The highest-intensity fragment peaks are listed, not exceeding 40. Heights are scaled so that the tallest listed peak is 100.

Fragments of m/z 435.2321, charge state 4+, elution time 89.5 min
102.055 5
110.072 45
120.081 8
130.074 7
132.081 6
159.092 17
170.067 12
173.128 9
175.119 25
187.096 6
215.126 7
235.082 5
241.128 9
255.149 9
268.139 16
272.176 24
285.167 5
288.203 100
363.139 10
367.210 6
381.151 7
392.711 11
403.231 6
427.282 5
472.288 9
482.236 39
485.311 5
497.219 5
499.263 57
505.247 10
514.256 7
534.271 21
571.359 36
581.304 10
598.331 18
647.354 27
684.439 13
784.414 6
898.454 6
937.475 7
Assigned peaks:
- 175.119: y1 +R
- 288.203: y2 +L
- 403.231: y3 +D
- 534.271: y4 +M
- 647.354: y5 +L
- 784.414: y6 +H
- 392.711: y6++
- 898.454: y7 +N
- 514.256: y8++ +E
- 285.167: b2 +QR
- 499.263: b4 +VD
- 598.331: b5 +V
- 505.247: y8-H2O++
- 268.139: b2-NH3
- 367.210: b3-NH3
- 482.236: b4-NH3
- 241.128: b4-H2O++
- 581.304: b5-NH3
- 937.475: b8-NH3
- 363.139: int ENH-H2O
- 381.151: int ENH
- 497.219: int HLMD
- 102.055: imm(E)
- 110.072: imm(H)
Candidate sequences:
1. QRVDVLENHLMDLR, very strong, 99%
PTMs: none | Formula: C73H124N24O23S | Calculated monoisotopic mass: 1736.8992 Da | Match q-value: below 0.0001 | Source protein: Glutathione S-transferase 2 (GSTM2, P20136) | Taxon: Gallus gallus | Observed mass: 1736.899 Da | Residues the ladder does not order: Q1-R2, V3-D4

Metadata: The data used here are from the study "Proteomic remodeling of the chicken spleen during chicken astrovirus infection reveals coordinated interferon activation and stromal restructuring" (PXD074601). The sample under study is from Gallus gallus. Sample conditions: strain: specific-pathogen-free White Leghorn; material: spleen; time: 4 days post-infection. The protein sample was treated with trypsin for digestion. Measured on Q Exactive.